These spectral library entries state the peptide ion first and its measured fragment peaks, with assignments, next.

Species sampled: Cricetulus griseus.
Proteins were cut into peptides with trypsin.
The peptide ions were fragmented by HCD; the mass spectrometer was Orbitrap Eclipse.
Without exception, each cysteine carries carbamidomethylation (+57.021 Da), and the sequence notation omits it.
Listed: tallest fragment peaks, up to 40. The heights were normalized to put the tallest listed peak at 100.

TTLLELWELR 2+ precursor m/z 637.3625
m/z:120.081; int:12
m/z:175.108; int:16; id:a2
m/z:175.119; int:15; id:y1
m/z:185.092; int:16; id:b2-H2O
m/z:199.181; int:13
m/z:200.103; int:12
m/z:203.103; int:17; id:b2
m/z:211.144; int:11
m/z:212.103; int:74
m/z:242.150; int:12
m/z:280.166; int:15
m/z:288.203; int:11; id:y2
m/z:297.193; int:19
m/z:298.177; int:38; id:b3-H2O
m/z:313.187; int:40
m/z:325.187; int:92
m/z:381.250; int:11
m/z:396.225; int:12
m/z:410.277; int:27
m/z:436.220; int:16
m/z:438.271; int:27
m/z:453.246; int:58
m/z:464.288; int:11
m/z:479.262; int:13
m/z:496.288; int:16
m/z:506.272; int:16
m/z:507.257; int:53
m/z:509.309; int:12
m/z:524.283; int:100
m/z:538.297; int:12
m/z:566.331; int:37
m/z:592.346; int:32
m/z:603.324; int:36; id:y4
m/z:609.372; int:82
m/z:619.357; int:33
m/z:620.341; int:81
m/z:716.409; int:36; id:y5
m/z:845.452; int:66; id:y6
m/z:958.536; int:57; id:y7
m/z:1071.620; int:36; id:y8
Confidence: firm

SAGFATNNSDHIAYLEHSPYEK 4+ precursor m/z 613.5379
m/z:159.077; int:78; id:b2
m/z:177.103; int:100; id:int(GF-CO)
m/z:205.098; int:57; id:int(GF)
m/z:216.098; int:58; id:b3
m/z:232.112; int:33
m/z:260.107; int:30
m/z:276.135; int:27; id:int(AGF)
m/z:335.172; int:32
m/z:380.686; int:22; id:y6 2+
m/z:536.274; int:49; id:y4
m/z:623.305; int:43; id:y5
m/z:639.633; int:22; id:y16 3+
m/z:667.643; int:27
m/z:673.315; int:65; id:y17 3+
m/z:690.991; int:30
m/z:691.322; int:51
m/z:696.994; int:78; id:y18 3+
m/z:711.405; int:15
m/z:736.412; int:20
m/z:743.872; int:18; id:y12 2+
m/z:759.353; int:28
m/z:760.364; int:38; id:y6
m/z:765.024; int:19; id:y20 3+
m/z:768.427; int:22
m/z:839.426; int:36
m/z:844.902; int:31; id:y14 2+
m/z:855.459; int:40
m/z:889.407; int:28; id:y7
m/z:901.923; int:46; id:y15 2+
m/z:934.999; int:15
m/z:950.434; int:18; id:y16-NH3 2+
m/z:958.944; int:73; id:y16 2+
m/z:968.544; int:61
m/z:1000.961; int:19; id:y17-NH3 2+
m/z:1002.491; int:20; id:y8
m/z:1009.469; int:76; id:y17 2+
m/z:1036.479; int:28; id:y18-NH3 2+
m/z:1044.987; int:63; id:y18 2+
m/z:1165.555; int:22; id:y9
m/z:1236.592; int:33; id:y10
Confidence: firm